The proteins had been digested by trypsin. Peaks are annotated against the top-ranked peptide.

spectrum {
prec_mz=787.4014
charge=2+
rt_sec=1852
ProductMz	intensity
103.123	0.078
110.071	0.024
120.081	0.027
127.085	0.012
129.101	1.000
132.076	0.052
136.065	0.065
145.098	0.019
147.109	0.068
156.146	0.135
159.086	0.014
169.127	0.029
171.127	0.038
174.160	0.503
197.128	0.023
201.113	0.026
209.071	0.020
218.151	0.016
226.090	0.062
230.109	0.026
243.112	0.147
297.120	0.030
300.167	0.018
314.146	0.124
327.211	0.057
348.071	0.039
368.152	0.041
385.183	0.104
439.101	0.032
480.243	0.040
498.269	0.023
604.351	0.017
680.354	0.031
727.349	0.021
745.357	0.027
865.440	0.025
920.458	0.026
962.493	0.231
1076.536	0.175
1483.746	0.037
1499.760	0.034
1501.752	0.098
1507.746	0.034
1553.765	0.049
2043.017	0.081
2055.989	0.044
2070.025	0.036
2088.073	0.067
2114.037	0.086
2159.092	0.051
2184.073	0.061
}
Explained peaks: y1-H2O 129.101, y9 962.493, y10 1076.536, b2 243.112, b3 314.146, b4 385.183, b4-NH3 368.152, y4 480.243, y6 680.354, b3-NH3 297.120, imm F 120.081, y8 865.440, b5 498.269, y2 218.151
Peptide call: NQAAINPANTVFDAK
Probability correct: 0.99
Theoretical neutral mass: 1572.7896 Da | Share of listed intensity explained: 49% | Neutral mass: 1572.788 Da | Residues the ladder does not order: N1-Q2, A8-N9, T10-V11, F12-D13, A14-K15